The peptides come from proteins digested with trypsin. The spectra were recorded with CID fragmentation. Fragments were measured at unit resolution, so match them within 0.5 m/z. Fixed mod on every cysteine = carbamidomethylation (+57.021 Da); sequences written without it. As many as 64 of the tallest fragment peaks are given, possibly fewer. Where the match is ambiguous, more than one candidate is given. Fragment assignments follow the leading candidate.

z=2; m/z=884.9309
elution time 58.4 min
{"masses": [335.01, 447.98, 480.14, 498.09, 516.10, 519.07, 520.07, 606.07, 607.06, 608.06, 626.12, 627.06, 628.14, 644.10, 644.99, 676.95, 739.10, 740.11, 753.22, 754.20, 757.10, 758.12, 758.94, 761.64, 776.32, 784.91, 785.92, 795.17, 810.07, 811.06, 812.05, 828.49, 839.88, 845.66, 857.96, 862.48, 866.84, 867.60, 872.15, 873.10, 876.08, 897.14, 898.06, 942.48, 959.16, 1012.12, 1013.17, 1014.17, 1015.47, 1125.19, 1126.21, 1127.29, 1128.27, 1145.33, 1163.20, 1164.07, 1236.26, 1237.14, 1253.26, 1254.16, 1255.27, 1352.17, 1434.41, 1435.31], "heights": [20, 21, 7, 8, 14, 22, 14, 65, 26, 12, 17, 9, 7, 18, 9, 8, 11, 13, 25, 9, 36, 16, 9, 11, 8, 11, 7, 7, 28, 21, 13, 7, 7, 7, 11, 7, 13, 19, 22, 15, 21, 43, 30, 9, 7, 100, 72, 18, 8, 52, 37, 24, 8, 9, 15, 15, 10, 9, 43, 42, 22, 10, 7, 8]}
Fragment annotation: y2 +CR = 335.01 | y3 +L = 447.98 | y4 +A = 519.07 | y5 +S = 606.07 | y6 +F = 753.22 | y7 +G = 810.07 | y8 +S = 897.14 | y9 +D = 1012.12 | y10 +I = 1125.19 | y11 +Q = 1253.26 | y12 +V = 1352.17 | y12^2 = 676.95 | y14^2 +SE = 784.91 | y15^2 +S = 828.49 | b5 = 516.10 | b6 +Q = 644.10 | b7 +I = 757.10 | b8 +D = 872.15 | b9 +S = 959.16 | b11 +GF = 1163.20 | b14 +SAL = 1434.41 | y11-NH3 = 1236.26 | b6-H2O = 626.12 | b7-H2O = 739.10 | b7-NH3 = 740.11 | b11-H2O = 1145.33 | y5 13C = 607.06 | b6 13C = 644.99 | y6 13C = 754.20 | b7 13C = 758.12 | b8 13C = 873.10 | y8 13C = 898.06 | y9 13C = 1013.17 | y10 13C = 1126.21 | y11-NH3 13C = 1237.14 | y11 13C = 1254.16 | b14 13C = 1435.31
Candidates:
- LSSEVQIDSGFSALCR [confident, 99%]
Modified residues: only the fixed ones
Chemical formula: C74H121N21O27S
Calculated mass: 1767.8461 Da
Precursor mass error: +0.6 ppm
Share of listed intensity explained: 74%
Bonds covered: 13 of 15
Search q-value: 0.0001
Residues whose order the peaks leave open: S3-E4, C15-R16